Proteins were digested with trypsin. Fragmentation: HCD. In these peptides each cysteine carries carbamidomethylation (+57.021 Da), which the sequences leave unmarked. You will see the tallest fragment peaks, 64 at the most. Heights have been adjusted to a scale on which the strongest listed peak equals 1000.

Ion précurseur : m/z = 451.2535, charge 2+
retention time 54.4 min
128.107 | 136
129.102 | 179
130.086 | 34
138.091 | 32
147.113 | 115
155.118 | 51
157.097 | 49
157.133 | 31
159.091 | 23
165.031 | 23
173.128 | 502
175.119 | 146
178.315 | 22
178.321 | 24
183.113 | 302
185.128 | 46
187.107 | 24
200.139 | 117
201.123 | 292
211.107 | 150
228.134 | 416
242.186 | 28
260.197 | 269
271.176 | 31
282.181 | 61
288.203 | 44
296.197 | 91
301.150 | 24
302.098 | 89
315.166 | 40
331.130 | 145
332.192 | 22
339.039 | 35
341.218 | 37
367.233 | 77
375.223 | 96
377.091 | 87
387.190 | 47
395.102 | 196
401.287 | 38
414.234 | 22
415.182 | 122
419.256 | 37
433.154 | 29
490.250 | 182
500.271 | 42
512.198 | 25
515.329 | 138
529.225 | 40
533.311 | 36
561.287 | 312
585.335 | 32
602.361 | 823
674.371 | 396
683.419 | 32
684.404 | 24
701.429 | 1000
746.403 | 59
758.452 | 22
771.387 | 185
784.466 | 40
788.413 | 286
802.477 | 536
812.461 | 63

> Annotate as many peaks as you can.
147.11 y1+ +K, 260.20 y2+ +L, 375.22 y3+ +D, 490.25 y4+ +D, 561.29 y5+ +A, 674.37 y6+ +L, 788.41 y7+ +N, 228.13 b2+ +LN, 341.22 b3+ +L, 129.10 y1-H2O+, 130.09 y1-NH3+, 242.19 y2-H2O+, 771.39 y7-NH3+, 211.11 b2-NH3+, 200.14 a2+, 302.10 int. ADD, 415.18 int. LADD

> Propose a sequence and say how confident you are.
* LNLADDLK (confidence 0.99)

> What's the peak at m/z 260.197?
Identity of m/z 260.197: y2+ - the last 2 residues (LK), charge 1+.